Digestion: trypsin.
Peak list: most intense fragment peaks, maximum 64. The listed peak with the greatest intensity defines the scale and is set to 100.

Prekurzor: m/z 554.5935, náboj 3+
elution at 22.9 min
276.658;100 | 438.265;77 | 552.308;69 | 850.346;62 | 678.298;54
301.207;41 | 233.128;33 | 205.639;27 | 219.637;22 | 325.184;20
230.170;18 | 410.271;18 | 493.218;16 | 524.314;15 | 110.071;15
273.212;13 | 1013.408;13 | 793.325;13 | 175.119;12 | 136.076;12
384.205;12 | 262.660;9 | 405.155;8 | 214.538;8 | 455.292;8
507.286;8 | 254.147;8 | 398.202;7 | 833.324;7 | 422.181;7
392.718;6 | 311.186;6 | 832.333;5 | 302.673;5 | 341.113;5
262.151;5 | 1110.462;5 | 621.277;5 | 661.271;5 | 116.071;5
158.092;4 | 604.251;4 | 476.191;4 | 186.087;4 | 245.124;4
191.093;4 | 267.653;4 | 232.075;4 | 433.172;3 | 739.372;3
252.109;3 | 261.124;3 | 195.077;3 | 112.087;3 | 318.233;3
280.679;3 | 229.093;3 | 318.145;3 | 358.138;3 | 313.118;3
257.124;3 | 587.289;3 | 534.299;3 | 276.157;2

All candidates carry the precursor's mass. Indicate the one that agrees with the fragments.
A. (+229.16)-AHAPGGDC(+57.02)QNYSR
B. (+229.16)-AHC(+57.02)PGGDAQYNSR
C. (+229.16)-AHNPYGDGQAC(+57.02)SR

Result: C, (+229.16)-AHNPYGDGQAC(+57.02)SR. A count of matched b and y ions gives 5 for A, 5 for B and 16 for C.

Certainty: 99%
Fragment ions:
ion	m/z
y1+	175.12
y2+	262.15
y3+	422.18
y4+	493.22
y5+	621.28
y6+	678.30
y7+	793.33
y8+	850.35
y9+	1013.41
y10+	1110.46
b1+	301.21
b2+	438.27
b2++	219.64
b3+	552.31
b3++	276.66
b4++	325.18
y1-NH3+	158.09
y2-NH3+	245.12
y3-NH3+	405.16
y4-NH3+	476.19
y5-NH3+	604.25
y6-NH3+	661.27
y8-H2O+	832.33
y8-NH3+	833.32
b3-H2O+	534.30
b3-H2O++	267.65
b5-NH3++	398.20
a1+	273.21
a2+	410.27
a3+	524.31
int. GQ	186.09
int. AC(+57.02)	232.08
int. PY-CO	233.13
int. HN	252.11
int. GQA	257.12
int. PY	261.12
int. PYG	318.15
int. GDGQ	358.14
int. PYGD	433.17
imm H	110.07
imm R-NH3	112.09
imm Y	136.08
intact tag	230.17